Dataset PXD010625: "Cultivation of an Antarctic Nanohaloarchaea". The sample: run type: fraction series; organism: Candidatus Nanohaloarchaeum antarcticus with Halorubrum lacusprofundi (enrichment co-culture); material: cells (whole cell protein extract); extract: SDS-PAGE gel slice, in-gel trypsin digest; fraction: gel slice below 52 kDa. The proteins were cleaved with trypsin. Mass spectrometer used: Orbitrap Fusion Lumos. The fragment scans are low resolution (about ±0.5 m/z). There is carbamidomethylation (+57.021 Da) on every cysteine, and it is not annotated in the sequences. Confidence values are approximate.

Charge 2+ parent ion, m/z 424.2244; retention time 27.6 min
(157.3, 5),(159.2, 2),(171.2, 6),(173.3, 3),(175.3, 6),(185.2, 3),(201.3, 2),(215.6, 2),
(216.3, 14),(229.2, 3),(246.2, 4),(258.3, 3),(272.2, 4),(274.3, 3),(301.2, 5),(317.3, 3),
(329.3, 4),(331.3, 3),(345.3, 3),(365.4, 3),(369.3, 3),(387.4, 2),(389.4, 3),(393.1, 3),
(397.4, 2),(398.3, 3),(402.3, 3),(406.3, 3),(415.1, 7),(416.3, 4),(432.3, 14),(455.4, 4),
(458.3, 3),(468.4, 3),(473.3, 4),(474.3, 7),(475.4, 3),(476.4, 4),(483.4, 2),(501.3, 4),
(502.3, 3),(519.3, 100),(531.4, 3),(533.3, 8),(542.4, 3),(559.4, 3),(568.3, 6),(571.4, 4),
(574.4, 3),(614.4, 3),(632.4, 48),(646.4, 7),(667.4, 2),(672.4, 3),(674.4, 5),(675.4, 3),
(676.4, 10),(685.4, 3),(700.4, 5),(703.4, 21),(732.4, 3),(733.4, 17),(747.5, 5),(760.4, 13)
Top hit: SGAISWAR 0.99
PTMs: none; Mass error: -0.7 ppm; Explained intensity: 54%; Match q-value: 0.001; Observed mass: 846.434 Da; Residues the ladder does not order: none
Peak identities: 519.3 [y4], 632.4 [y5], 703.4 [y6], 216.3 [b3], 432.3 [y3], 760.4 [y7], 175.3 [y1], 246.2 [y2], 501.3 [y4-18], 329.3 [b4], 614.4 [y5-18], 229.2 [y2-17], 398.3 [b5-18], 159.2 [imm W]